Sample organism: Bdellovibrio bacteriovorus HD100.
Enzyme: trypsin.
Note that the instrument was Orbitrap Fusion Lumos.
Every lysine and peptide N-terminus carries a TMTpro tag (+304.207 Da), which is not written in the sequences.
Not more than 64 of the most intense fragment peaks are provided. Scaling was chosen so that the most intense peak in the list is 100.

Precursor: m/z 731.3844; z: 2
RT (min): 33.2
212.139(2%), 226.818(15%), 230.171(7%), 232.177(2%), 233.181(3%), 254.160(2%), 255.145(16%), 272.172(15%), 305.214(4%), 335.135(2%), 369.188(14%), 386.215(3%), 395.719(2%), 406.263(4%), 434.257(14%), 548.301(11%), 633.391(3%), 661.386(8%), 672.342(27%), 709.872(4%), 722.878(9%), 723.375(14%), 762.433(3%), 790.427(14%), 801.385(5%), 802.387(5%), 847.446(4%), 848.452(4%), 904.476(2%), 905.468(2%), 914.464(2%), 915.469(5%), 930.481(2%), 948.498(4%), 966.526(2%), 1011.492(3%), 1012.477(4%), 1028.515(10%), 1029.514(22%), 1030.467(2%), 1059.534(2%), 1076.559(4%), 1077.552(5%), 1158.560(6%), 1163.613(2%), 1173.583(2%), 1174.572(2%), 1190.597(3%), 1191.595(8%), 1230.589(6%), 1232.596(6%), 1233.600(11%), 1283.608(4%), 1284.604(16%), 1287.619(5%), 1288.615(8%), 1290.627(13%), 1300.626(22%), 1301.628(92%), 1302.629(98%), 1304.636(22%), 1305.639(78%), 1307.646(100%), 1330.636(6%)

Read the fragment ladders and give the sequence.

Precursor m/z 731.3844, charge 2+, neutral mass 1460.754 Da.

y series, C-terminal residue first, counted from water plus a proton (19.018):
y2 272.172: +253.154 = tentatively P + R, order unknown
y3 386.215: +114.043 = N
y ion 672.342: +286.127 = an open gap
y ion 801.385: +129.043 = E
y ion 914.464: +113.079 = L/I
y ion 1028.515: +114.051 = N
The gap from the last y ion to the whole peptide (MH+) is 433.25, which corresponds to E with the terminal +304.21

b ions in order from the N-terminus, measured from a proton (1.007):
b1 434.257: +433.250 = E with the terminal +304.21
b2 548.301: +114.044 = N
b3 661.386: +113.085 = L/I
b4 790.427: +129.041 = E
b5 847.446: +57.019 = G
b6 948.498: +101.052 = T
b7 1076.559: +128.061 = Q
b8 1190.597: +114.038 = N
Difference between MH+ less water and the last b ion: 253.15 = tentatively P + R, order unknown

So far the sequence reads ENLEGTQN{253.154}, with masses in place of the unread parts. Read L as L or I.

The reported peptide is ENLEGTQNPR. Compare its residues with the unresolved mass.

PR accounts for the 253.154 gap (calc. 253.154).
Total: 1460.754 Da calculated, 1460.754 Da from the precursor.

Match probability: 99%
Assignments: 272.172 (y2 +PR) | 386.215 (y3 +N) | 672.342 (y6 +GTQ) | 801.385 (y7 +E) | 914.464 (y8 +L) | 1028.515 (y9 +N) | 434.257 (b1 +E) | 548.301 (b2 +N) | 661.386 (b3 +L) | 790.427 (b4 +E) | 847.446 (b5 +G) | 948.498 (b6 +T) | 1076.559 (b7 +Q) | 1190.597 (b8 +N) | 254.160 (y2-H2O) | 255.145 (y2-NH3) | 369.188 (y3-NH3) | 1011.492 (y9-NH3) | 930.481 (b6-H2O) | 1059.534 (b7-NH3) | 406.263 (a1) | 633.391 (a3) | 762.433 (a4) | 722.878 (parent-NH3++) | 305.214 (intact tag) | 723.375 (parent-NH3++ isotope)